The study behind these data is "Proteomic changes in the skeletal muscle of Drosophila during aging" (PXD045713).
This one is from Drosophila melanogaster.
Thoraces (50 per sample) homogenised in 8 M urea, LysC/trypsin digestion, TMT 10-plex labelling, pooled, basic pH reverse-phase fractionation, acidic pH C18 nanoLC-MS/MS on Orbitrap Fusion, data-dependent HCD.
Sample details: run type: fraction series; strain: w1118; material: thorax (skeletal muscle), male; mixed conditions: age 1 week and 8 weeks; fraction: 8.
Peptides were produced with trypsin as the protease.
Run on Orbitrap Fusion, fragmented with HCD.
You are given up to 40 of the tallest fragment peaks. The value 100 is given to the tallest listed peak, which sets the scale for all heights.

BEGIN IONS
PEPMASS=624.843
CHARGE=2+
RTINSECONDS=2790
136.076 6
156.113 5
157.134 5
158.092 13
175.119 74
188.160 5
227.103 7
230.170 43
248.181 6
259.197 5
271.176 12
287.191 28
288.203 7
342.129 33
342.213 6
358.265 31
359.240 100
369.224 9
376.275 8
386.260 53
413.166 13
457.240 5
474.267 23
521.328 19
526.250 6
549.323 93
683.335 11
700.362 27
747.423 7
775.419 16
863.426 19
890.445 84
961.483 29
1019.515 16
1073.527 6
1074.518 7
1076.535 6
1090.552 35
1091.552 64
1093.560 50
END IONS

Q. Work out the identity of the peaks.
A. {"y1 +R": 175.119, "y2 +L": 288.203, "y3 +A": 359.240, "y4 +D": 474.267, "y6 +PE": 700.362, "y7 +Y": 863.426, "b1 +[TMT6plex]-G": 287.191, "b2 +V": 386.260, "b3 +Y": 549.323, "b5 +PE": 775.419, "b6 +D": 890.445, "b7 +A": 961.483, "y1-NH3": 158.092, "y2-NH3": 271.176, "y3-NH3": 342.213, "y4-NH3": 457.240, "y6-NH3": 683.335, "a1": 259.197, "a2": 358.265, "a3": 521.328, "a5": 747.423, "internal PE": 227.103, "internal PED": 342.129, "internal PEDA": 413.166, "internal PEDAL": 526.250, "Imm-Y": 136.076, "tag ion": 230.170}

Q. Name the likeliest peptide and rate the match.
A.
1. [TMT6plex]-GVYPEDALR [confident, 99%]

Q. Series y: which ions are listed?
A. y1, y2, y3, y4, y6 and y7.

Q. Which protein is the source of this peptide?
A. MICOS complex subunit Mic60 (Mitofilin, P91928), residues 605 to 613.

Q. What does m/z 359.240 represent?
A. The peak at m/z 359.240 belongs to y3, i.e. the last 3 residues (ALR), charge 1+.